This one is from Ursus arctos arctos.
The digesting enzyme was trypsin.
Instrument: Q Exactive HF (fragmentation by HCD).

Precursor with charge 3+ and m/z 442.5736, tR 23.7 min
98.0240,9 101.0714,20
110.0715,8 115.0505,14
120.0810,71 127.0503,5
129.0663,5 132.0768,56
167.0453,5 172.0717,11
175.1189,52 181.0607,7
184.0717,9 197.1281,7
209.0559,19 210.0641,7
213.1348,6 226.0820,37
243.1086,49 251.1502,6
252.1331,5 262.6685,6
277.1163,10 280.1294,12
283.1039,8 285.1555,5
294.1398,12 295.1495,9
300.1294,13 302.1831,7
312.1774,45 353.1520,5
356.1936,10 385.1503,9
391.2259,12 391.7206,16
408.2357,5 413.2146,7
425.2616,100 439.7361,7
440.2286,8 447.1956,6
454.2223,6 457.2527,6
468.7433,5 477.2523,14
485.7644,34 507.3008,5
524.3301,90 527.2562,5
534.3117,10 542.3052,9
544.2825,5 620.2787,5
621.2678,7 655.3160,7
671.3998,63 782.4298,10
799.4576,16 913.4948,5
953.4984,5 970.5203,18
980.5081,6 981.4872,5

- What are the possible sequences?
  NQIGNQFVLHR
Conf.: 0.99

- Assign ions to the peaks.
  * 425.2616 = y3+
* 524.3301 = y4+
* 120.0810 = imm. F
* 671.3998 = y5+
* 175.1189 = y1+
* 243.1086 = b2+
* 312.1774 = y2+
* 226.0820 = b2-NH3+
* 485.7644 = y8++
* 101.0714 = imm. Q
* 970.5203 = y8+
* 391.7206 = y6-NH3++
* 799.4576 = y6+
* 477.2523 = y8-NH3++
* 300.1294 = int GNQ
* 172.0717 = int GN
* 782.4298 = y6-NH3+
* 356.1936 = b3+
* 295.1495 = y2-NH3+
* 542.3052 = y9++
* 110.0715 = imm. H
* 413.2146 = b4+
* 655.3160 = b6+
* 447.1956 = int GNQF
* 457.2527 = y7++
* 213.1348 = y3++
* 251.1502 = int LH
* 262.6685 = y4++
* 953.4984 = y8-NH3+
* 913.4948 = y7+
* 285.1555 = int IGN
* 527.2562 = b5+
* 507.3008 = y4-NH3+
* 408.2357 = y3-NH3+

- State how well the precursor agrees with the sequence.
  The theoretical m/z is 442.5739, which gives an error of -0.8 ppm.

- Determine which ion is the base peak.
  Ion y3+ is the peak at m/z 425.2616: the last 3 residues (LHR), charge 1+.

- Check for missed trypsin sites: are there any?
  None.